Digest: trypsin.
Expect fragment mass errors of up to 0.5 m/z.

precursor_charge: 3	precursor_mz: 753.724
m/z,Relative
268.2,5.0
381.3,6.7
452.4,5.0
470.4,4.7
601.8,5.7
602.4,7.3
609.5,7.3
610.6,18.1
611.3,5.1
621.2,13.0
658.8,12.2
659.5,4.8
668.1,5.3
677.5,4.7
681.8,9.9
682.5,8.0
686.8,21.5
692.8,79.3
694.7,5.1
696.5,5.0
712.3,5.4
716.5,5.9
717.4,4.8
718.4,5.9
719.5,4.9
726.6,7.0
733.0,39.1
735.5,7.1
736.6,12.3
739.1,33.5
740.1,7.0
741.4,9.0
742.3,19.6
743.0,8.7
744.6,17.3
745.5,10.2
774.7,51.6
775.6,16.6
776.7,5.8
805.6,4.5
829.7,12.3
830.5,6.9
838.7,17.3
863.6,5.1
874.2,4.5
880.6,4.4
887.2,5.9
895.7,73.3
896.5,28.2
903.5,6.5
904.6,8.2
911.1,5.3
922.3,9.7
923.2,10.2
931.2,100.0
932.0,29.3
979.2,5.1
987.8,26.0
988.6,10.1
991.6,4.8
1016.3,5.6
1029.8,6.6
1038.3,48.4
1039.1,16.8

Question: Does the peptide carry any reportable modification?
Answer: Yes, list carbamidomethylation on C10 and oxidation on M18.

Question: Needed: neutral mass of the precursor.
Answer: Using (m/z − 1.00728) × 3, the mass is 2258.150 Da.

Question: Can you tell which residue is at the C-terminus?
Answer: The residue is lysine (K).

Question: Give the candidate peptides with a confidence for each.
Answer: AITIANQANC(+57.02)PLYIVHVM(+15.99)SK 0.99

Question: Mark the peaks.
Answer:
268.2  b3-H2O
470.4  b5
601.8  y10^2
621.2  y16^3
658.8  y17^3
681.8  y11^2
692.8  y18^3
712.3  b7
739.1  y12^2
774.7  y13^2
829.7  y7 or y14-H2O^2
838.7  y14^2
895.7  y15^2
931.2  y16^2
987.8  y17^2
1038.3  y18^2

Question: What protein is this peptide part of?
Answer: dihydropyrimidinase (A0A8W8MU82), residues 355 to 374; number of other genes with the same peptide: 1.

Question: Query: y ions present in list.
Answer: y10, y11, y12, y13, y14, y15, y16, y17 and y18.